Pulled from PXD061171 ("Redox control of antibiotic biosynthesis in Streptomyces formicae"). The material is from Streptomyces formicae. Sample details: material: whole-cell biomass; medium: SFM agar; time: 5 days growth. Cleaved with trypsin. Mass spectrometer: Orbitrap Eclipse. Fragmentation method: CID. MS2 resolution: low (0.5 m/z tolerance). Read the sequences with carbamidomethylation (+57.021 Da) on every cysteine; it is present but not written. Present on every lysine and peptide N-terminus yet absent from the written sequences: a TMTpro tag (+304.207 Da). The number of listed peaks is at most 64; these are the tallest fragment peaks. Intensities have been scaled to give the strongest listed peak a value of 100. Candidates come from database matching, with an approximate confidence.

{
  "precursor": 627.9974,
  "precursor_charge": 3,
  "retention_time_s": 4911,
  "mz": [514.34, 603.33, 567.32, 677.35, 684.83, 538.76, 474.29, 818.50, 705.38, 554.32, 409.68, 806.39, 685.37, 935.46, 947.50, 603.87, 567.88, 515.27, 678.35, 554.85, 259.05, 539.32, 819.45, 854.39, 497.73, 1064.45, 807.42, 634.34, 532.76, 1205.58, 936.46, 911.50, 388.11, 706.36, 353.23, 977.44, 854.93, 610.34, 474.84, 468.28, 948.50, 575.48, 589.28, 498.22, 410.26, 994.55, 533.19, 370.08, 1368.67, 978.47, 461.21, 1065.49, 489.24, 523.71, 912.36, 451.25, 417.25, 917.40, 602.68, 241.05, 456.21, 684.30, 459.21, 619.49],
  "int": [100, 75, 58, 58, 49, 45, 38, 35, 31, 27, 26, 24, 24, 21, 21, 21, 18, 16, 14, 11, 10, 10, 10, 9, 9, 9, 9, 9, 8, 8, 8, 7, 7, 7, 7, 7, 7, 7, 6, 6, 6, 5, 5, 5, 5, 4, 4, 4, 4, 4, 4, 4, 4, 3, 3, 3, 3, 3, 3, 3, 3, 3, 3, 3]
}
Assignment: SLEALEEEYPELR [near certain, 99%]
Mods: only the fixed ones
Molecular formula: C77[13C]7H133N17[15N]2O29
Precursor error: +0.6 ppm
Cleavages seen: 9 of 12
Organism: Streptomyces formicae
Order taken from the database: S1-E3, E11-L12
Peak labels: 409.68 = b5++, 417.25 = y3, 459.21 = y7-H2O++, 468.28 = y7++, 474.29 = b6++, 514.34 = y4, 515.27 = y4 13C, 523.71 = y8-H2O++, 532.76 = y8++, 538.76 = b7++, 589.28 = y9++, 603.33 = b8++, 634.34 = b3, 677.35 = y5, 678.35 = y5 13C, 684.83 = b9++, 705.38 = b4, 706.36 = b4 13C, 806.39 = y6, 807.42 = y6 13C, 818.50 = b5, 819.45 = b5 13C, 854.39 = b12++, 917.40 = y7-H2O, 935.46 = y7, 936.46 = y7 13C, 947.50 = b6, 948.50 = b6 13C, 1064.45 = y8, 1065.49 = y8 13C, 1205.58 = b8, 1368.67 = b9